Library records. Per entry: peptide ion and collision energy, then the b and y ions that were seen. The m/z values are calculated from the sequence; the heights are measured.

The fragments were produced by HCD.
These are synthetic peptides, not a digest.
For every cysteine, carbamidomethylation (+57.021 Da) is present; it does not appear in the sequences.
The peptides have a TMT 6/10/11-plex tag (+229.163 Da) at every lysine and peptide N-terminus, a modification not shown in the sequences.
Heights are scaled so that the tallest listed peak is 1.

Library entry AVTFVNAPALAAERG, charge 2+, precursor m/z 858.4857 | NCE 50
232.1404:0.180 <y2>
301.2073:1.000 <b1>
361.1830:0.110 <y3>
400.2757:0.430 <b2>
432.2201:0.060 <y4>
501.3234:0.380 <b3>
503.2572:0.030 <y5>
616.3413:0.020 <y6>
648.3918:0.290 <b4>
747.4603:0.120 <b5>
784.4312:0.030 <y8>
855.4683:0.020 <y9>
861.5032:0.080 <b6>
932.5403:0.030 <b7>
969.5112:0.010 <y10>

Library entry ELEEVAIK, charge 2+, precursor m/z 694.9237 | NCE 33
359.2128:0.740 <b1>
376.2757:1.000 <y1>
472.2969:0.380 <b2>
489.3598:0.490 <y2>
560.3969:0.790 <y3>
601.3395:0.580 <b3>
659.4653:0.460 <y4>
730.3821:0.870 <b4>
788.5079:0.520 <y5>
829.4504:0.720 <b5>
900.4876:0.910 <b6>
917.5505:0.410 <y6>
1013.5717:0.540 <b7>
1030.6345:0.580 <y7>

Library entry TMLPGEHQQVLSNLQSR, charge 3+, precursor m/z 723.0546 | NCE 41
175.1190:0.290 <y1>
262.1510:0.080 <y2>
331.2179:0.290 <b1>
390.2096:0.050 <y3>
462.2584:0.790 <b2>
498.2627:0.210 <b7²⁺>
503.2936:0.060 <y4>
562.2920:0.200 <b8²⁺>
575.3424:1.000 <b3>
617.3365:0.100 <y5>
626.3213:0.110 <b9²⁺>
655.3522:0.010 <y11²⁺>
672.3952:0.040 <b4>
675.8555:0.030 <b10²⁺>
704.3686:0.270 <y6>
729.4167:0.290 <b5>
748.3842:0.010 <y13²⁺>
817.4526:0.360 <y7>
858.4592:0.660 <b6>
916.5211:0.270 <y8>
995.5182:0.060 <b7>
1044.5796:0.240 <y9>
1172.6382:0.140 <y10>
1309.6971:0.010 <y11>

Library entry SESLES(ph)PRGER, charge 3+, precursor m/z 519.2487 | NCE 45
175.1190:1.000 <y1>
259.1457:0.050 <y4²⁺>
304.1616:0.070 <y2>
307.6721:0.920 <y5²⁺>
317.2022:0.180 <b1>
361.1830:0.360 <y3>
446.2448:0.620 <b2>
533.2769:0.940 <b3>
646.3609:0.260 <b4>
775.4035:0.120 <b5>

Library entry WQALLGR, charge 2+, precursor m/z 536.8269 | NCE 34
175.1190:1.000 <y1>
232.1404:0.100 <y2>
345.2245:0.080 <y3>
416.2495:0.250 <b1>
458.3085:0.070 <y4>
529.3456:0.170 <y5>
544.3081:0.240 <b2>
615.3452:0.560 <b3>
657.4042:0.350 <y6>
728.4293:0.680 <b4>
841.5134:0.280 <b5>
898.5348:0.380 <b6>

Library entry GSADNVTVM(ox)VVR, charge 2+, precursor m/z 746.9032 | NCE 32
175.1190:0.740 <y1>
274.1874:0.090 <y2>
287.1917:0.190 <b1>
373.2558:0.090 <y3>
374.2237:0.140 <b2>
445.2608:0.120 <b3>
520.2912:0.030 <y4>
560.2878:1.000 <b4>
619.3596:0.020 <y5>
674.3307:0.250 <b5>
720.4073:0.060 <y6>
773.3991:0.410 <b6>
819.4757:0.030 <y7>
874.4468:0.320 <b7>
933.5186:0.290 <y8>
973.5152:0.290 <b8>
1048.5455:0.040 <y9>
1119.5826:0.040 <y10>
1120.5505:0.100 <b9>
1206.6147:0.040 <y11>
1219.6190:0.060 <b10>
1318.6874:0.110 <b11>

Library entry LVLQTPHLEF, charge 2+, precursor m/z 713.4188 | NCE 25
343.2543:0.030 <b1>
408.2129:0.010 <y3>
442.3227:0.030 <b2>
509.8160:0.710 <b7²⁺>
545.2719:0.020 <y4>
555.4067:0.020 <b3>
566.3580:0.540 <b8²⁺>
630.8793:1.000 <b9²⁺>
642.3246:0.150 <y5>
683.4653:0.060 <b4>
743.3723:0.020 <y6>
784.5130:0.210 <b5>
1018.6247:0.030 <b7>
1083.5834:0.010 <y9>

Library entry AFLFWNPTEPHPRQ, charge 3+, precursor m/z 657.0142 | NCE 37
147.0764:0.010 <y1>
269.1483:0.050 <y4²⁺>
301.2073:0.160 <b1>
303.1775:0.030 <y2>
317.6746:0.130 <y5²⁺>
400.2303:0.450 <y3>
432.7198:0.020 <y7²⁺>
448.2757:0.410 <b2>
481.2462:0.140 <y8²⁺>
537.2892:0.080 <y4>
561.3598:0.910 <b3>
634.3420:0.860 <y5>
708.4282:1.000 <b4>
763.3846:0.140 <y6>
864.4323:0.130 <y7>
894.5075:0.150 <b5>
961.4850:0.370 <y8>
1008.5505:0.160 <b6>
1075.5280:0.060 <y9>

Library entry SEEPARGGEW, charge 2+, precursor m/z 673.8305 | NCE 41
205.0972:0.170 <y1>
317.2022:0.160 <b1>
446.2448:0.400 <b2>
450.2429:0.120 <b6²⁺>
478.7536:0.010 <b7²⁺>
507.2643:0.030 <b8²⁺>
571.7856:0.120 <b9²⁺>
575.2874:1.000 <b3>
604.2838:0.060 <y5>
672.3402:0.150 <b4>
675.3209:0.030 <y6>
743.3773:0.250 <b5>
772.3737:0.640 <y7>
901.4163:0.180 <y8>
1030.4589:0.070 <y9>

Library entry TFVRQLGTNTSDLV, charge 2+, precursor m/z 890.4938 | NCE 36
231.1703:0.090 <y2>
331.2179:0.090 <b1>
478.2863:0.080 <b2>
516.3136:0.020 <b7²⁺>
566.8375:0.030 <b8²⁺>
577.3547:0.060 <b3>
623.8589:0.090 <b9²⁺>
674.3828:0.080 <b10²⁺>
717.8987:0.050 <b11²⁺>
733.4558:0.040 <b4>
775.4122:1.000 <b12²⁺>
831.9543:0.050 <b13²⁺>
861.5144:0.020 <b5>
974.5984:0.020 <b6>
1246.7106:0.030 <b9>
1549.8171:0.040 <b12>

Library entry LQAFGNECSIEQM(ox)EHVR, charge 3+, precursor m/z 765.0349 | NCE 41
175.1190:0.300 <y1>
206.1268:0.020 <y3²⁺>
274.1874:0.140 <y2>
343.2543:0.350 <b1>
411.2463:0.260 <y3>
471.3128:0.750 <b2>
540.2889:0.130 <y4>
542.3500:1.000 <b3>
687.3243:0.030 <y5>
689.4184:0.460 <b4>
746.4398:0.370 <b5>
860.4828:0.320 <b6>
944.4254:0.050 <y7>
989.5254:0.130 <b7>
1057.5095:0.010 <y8>
1144.5415:0.010 <y9>
1149.5560:0.030 <b8>
1236.5880:0.020 <b9>

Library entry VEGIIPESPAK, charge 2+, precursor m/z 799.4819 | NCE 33
329.2386:0.220 <b1>
376.2757:0.170 <y1>
429.2502:0.020 <y6²⁺>
447.3128:0.020 <y2>
458.2812:0.240 <b2>
485.7922:0.010 <y7²⁺>
515.3027:0.220 <b3>
544.3656:0.320 <y3>
628.3867:0.670 <b4>
631.3976:0.270 <y4>
741.4708:0.760 <b5>
760.4402:0.030 <y5>
857.4930:1.000 <y6>
967.5662:0.070 <b7>
970.5771:0.160 <y7>
1054.5981:0.060 <b8>
1083.6611:0.010 <y8>
1140.6826:0.070 <y9>
1222.6881:0.010 <b10>
1269.7252:0.050 <y10>

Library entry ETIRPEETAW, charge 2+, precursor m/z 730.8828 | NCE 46
205.0972:0.370 <y1>
276.1343:0.100 <y2>
359.2128:0.540 <b1>
413.7528:0.010 <b5²⁺>
460.2605:1.000 <b2>
478.2741:0.110 <b6²⁺>
542.7955:0.050 <b7²⁺>
573.3445:0.430 <b3>
593.3193:0.030 <b8²⁺>
729.4457:0.030 <b4>
732.3199:0.060 <y6>
888.4210:0.030 <y7>
955.5410:0.030 <b6>
1001.5051:0.070 <y8>
1084.5836:0.030 <b7>
1102.5527:0.100 <y9>
1185.6312:0.010 <b8>